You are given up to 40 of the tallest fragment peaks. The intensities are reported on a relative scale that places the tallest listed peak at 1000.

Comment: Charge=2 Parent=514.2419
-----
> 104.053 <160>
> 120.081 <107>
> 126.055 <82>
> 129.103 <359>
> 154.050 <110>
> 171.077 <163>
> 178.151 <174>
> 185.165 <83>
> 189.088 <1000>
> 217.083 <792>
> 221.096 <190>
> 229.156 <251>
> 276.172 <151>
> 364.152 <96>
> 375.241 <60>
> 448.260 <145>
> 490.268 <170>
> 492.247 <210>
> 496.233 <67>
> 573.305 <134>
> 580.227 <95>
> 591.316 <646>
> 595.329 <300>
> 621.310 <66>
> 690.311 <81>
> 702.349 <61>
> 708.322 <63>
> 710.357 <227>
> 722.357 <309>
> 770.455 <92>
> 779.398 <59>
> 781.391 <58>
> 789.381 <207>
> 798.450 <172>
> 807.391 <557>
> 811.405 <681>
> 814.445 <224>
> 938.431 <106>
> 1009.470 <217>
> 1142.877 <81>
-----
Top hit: SETDFKVMA
Probability correct: 0.99
Modifications: none
Molecular formula: C44H70N10O16S
Monoisotopic mass: 1026.4692 Da
Precursor error: +0.0 ppm
Cleavages seen: 7 of 8
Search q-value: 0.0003
Identified fragments:
-----
> 104.053 <160> (immonium M)
> 120.081 <107> (immonium F)
> 126.055 <82> (unknown)
> 129.103 <359> (unknown)
> 154.050 <110> (unknown)
> 171.077 <163> (unknown)
> 178.151 <174> (unknown)
> 185.165 <83> (unknown)
> 189.088 <1000> (a2)
> 217.083 <792> (b2)
> 221.096 <190> (y2)
> 229.156 <251> (unknown)
> 276.172 <151> (internal FK)
> 364.152 <96> (internal TDF)
> 375.241 <60> (internal FKV)
> 448.260 <145> (y4)
> 490.268 <170> (internal DFKV)
> 492.247 <210> (internal TDFK)
> 496.233 <67> (unknown)
> 573.305 <134> (unknown)
> 580.227 <95> (b5)
> 591.316 <646> (unknown)
> 595.329 <300> (y5)
> 621.310 <66> (unknown)
> 690.311 <81> (b6-H2O)
> 702.349 <61> (unknown)
> 708.322 <63> (b6)
> 710.357 <227> (y6)
> 722.357 <309> (unknown)
> 770.455 <92> (unknown)
> 779.398 <59> (a7)
> 781.391 <58> (unknown)
> 789.381 <207> (b7-H2O)
> 798.450 <172> (unknown)
> 807.391 <557> (b7)
> 811.405 <681> (y7)
> 814.445 <224> (unknown)
> 938.431 <106> (b8)
> 1009.470 <217> (unknown)
> 1142.877 <81> (unknown)
-----

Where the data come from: Source species: Homo sapiens. Conditions of this sample: strain: HCT116; material: colon cancer cells. Digestion enzyme: none used. Instrument for these spectra: Orbitrap Fusion Lumos.